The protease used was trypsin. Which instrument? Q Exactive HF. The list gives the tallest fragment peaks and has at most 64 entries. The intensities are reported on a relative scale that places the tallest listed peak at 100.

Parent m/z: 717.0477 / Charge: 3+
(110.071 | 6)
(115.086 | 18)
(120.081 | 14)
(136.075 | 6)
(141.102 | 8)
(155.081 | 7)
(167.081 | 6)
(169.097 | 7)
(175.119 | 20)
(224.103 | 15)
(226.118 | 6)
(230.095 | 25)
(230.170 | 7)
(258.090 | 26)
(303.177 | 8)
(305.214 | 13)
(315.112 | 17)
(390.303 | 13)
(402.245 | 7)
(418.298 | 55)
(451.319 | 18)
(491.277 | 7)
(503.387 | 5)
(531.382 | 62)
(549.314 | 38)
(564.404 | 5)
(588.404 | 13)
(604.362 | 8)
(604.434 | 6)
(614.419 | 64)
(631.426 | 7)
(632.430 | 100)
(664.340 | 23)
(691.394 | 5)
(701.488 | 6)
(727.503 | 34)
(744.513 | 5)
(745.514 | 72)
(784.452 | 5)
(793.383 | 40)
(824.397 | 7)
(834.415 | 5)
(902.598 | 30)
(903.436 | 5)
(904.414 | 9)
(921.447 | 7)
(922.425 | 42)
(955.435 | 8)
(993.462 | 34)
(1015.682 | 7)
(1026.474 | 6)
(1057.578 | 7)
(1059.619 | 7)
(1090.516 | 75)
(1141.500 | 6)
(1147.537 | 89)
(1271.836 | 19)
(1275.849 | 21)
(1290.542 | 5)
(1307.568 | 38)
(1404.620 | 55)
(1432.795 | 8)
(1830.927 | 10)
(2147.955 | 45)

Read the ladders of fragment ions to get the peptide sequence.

With a charge of 3+, the precursor at m/z 717.0477 amounts to 2148.121 Da as a neutral molecule.

y ions, from the C-terminus, starting at water plus a proton (19.018):
y1 175.119: +156.101 = R
y2 303.177: +128.058 = Q
y3 402.245: +99.068 = V
y4 549.314: +147.069 = F
y5 664.340: +115.026 = D
y6 793.383: +129.043 = E
y7 922.425: +129.042 = E
y8 993.462: +71.037 = A
y9 1090.516: +97.054 = P
y10 1147.537: +57.021 = G
y11 1307.568: +160.031 = C(+57.02)
y12 1404.620: +97.052 = P
Final y -> MH+: 744.51 = a gap (residues unknown)

b series, N-terminal end first, starting from the mass of a proton (1.007):
b1 418.298: +417.291 = L/I with the terminal +304.21
b2 531.382: +113.084 = L/I
b3 632.430: +101.048 = T
b4 745.514: +113.084 = L/I
b ion 1059.619: +314.105 = a gap (residues unknown)

The assignment is [TMTpro]-LLTLPC[Carbamidomethyl]GPAEEDFVQR, and calculation gives its mass as 2148.121 Da. Note that the steps do not separate L from I.

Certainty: 99%
Peak annotations: {"632.43": "b_3", "1147.54": "y_10", "1090.52": "y_9", "745.51": "b_4", "614.42": "b_3-H2O", "531.38": "b_2", "418.30": "b_1", "1404.62": "y_12", "922.43": "y_7", "793.38": "y_6", "549.31": "y_4", "1307.57": "y_11", "727.50": "b_4-H2O", "993.46": "y_8", "258.09": "PC[Carbamidomethyl] internal", "230.10": "PC[Carbamidomethyl]-CO internal", "664.34": "y_5", "175.12": "y_1", "315.11": "PC[Carbamidomethyl]G internal", "120.08": "imm F", "390.30": "a_1", "305.21": "cleaved tag", "904.41": "y_7-H2O", "303.18": "y_2", "141.10": "PA-CO internal", "402.25": "y_3", "169.10": "PA internal", "155.08": "GP internal", "1059.62": "b_7", "604.43": "a_3", "226.12": "GPA internal", "1290.54": "y_11-NH3", "503.39": "a_2"}